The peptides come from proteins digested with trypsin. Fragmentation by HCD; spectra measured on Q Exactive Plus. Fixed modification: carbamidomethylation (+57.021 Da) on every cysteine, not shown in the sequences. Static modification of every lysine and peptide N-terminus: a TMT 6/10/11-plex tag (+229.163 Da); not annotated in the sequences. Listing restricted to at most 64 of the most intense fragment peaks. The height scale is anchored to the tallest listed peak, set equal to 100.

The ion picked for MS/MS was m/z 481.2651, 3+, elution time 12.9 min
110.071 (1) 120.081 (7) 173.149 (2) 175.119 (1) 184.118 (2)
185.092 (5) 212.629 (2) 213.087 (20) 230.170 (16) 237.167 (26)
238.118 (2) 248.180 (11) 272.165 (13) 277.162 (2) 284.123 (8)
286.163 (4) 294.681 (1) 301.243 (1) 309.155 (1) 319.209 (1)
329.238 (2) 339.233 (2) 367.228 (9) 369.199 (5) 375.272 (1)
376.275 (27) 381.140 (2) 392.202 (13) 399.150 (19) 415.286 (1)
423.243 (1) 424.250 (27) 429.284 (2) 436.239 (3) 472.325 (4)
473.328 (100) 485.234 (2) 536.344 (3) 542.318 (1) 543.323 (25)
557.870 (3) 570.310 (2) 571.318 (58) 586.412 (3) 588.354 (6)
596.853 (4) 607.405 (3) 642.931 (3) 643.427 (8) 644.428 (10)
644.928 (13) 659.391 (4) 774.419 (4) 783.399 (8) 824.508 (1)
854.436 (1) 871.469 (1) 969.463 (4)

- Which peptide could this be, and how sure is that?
  HGFPDADPK (0.99)

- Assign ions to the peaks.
    110.071 H immonium
  120.081 F immonium
  184.118 b1(2+)
  185.092 internal PD-28
  212.629 b2(2+)
  213.087 internal PD
  230.170 tag ion
  237.167 y2(2+)
  284.123 internal PDA
  286.163 b3(2+)
  294.681 y3(2+)
  339.233 a1
  367.228 b1
  376.275 y1
  392.202 b5(2+)
  399.150 internal PDAD
  424.250 b2
  436.239 y6(2+)
  473.328 y2
  485.234 b7(2+)
  543.323 a3
  571.318 b3
  588.354 y3
  659.391 y4
  774.419 y5
  783.399 b5
  854.436 b6
  871.469 y6
  969.463 b7

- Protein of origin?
  Hyaluronan/mRNA-binding protein domain-containing protein (CTHT_0063180, G0SEB7, Chaetomium thermophilum), residues 116 to 124.

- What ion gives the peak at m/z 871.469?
  m/z 871.469 corresponds to y6, i.e. the last 6 residues (PDADPK), charge 1+.

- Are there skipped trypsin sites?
  No site was missed.

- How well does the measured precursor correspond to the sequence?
  Against the calculated m/z of 481.2662, the error is -2.2 ppm.